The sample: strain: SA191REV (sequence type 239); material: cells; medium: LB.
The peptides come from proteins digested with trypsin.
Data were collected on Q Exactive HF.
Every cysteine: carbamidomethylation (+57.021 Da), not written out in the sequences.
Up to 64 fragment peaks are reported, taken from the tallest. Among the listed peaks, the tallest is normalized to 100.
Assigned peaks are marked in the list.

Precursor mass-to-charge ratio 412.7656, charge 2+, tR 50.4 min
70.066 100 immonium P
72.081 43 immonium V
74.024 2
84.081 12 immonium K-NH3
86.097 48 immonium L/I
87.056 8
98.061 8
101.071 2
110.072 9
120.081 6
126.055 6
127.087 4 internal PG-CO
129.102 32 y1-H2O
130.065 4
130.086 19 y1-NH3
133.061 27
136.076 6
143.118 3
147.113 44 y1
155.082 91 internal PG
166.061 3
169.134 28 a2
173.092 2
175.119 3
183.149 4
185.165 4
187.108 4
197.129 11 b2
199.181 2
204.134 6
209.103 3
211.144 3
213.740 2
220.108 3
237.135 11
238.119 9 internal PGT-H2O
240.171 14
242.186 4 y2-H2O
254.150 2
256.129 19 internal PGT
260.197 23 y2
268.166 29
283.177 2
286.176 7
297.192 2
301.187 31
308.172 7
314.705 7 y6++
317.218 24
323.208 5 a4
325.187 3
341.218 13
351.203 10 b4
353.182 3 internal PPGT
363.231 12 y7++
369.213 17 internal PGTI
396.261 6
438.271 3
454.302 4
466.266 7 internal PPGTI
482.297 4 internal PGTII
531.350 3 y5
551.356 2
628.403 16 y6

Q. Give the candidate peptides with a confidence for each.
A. VPPGTIIK
Estimated probability: 0.85
Other contenders: VPPGTLIK (confidence 0.10)
The I/L forms fit the peaks equally well.

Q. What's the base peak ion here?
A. The signal at m/z 70.066 corresponds to immonium P, namely the immonium ion of proline.

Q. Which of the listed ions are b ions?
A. b2 and b4.